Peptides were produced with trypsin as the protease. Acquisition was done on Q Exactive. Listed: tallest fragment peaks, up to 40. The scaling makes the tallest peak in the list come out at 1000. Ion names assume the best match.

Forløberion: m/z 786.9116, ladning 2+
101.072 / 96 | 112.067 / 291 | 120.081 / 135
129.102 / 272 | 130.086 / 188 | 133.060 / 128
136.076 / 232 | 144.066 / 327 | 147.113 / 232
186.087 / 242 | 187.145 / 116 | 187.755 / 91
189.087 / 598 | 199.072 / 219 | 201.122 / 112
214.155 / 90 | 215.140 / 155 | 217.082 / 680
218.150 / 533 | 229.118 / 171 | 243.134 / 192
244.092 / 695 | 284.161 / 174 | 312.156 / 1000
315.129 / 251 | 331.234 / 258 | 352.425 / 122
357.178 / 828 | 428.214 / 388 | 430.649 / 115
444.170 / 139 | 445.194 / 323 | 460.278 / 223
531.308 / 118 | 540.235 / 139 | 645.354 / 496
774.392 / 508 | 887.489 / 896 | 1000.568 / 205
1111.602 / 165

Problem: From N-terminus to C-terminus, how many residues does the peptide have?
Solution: Length: 14 residues.

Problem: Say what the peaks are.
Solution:
* 147.113 = y1 +K
* 218.150 = y2 +A
* 331.234 = y3 +I
* 460.278 = y4 +E
* 531.308 = y5 +A
* 645.354 = y6 +N
* 774.392 = y7 +E
* 887.489 = y8 +I
* 1000.568 = y9 +I
* 217.082 = b2 +DT
* 445.194 = b4 +LD
* 129.102 = y1-H2O
* 130.086 = y1-NH3
* 201.122 = y2-NH3
* 1111.602 = y10-NH3
* 199.072 = b2-H2O
* 312.156 = b3-H2O
* 189.087 = a2
* 186.087 = int NA
* 187.145 = int TL-CO
* 215.140 = int TL
* 229.118 = int LD
* 243.134 = int IE
* 244.092 = int DQ
* 315.129 = int ENA
* 357.178 = int LDQ
* 428.214 = int IENA
* 444.170 = int ENAE
* 101.072 = Q immonium

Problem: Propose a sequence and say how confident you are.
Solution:
- DTLDQIIENAEIAK (confidence 0.99)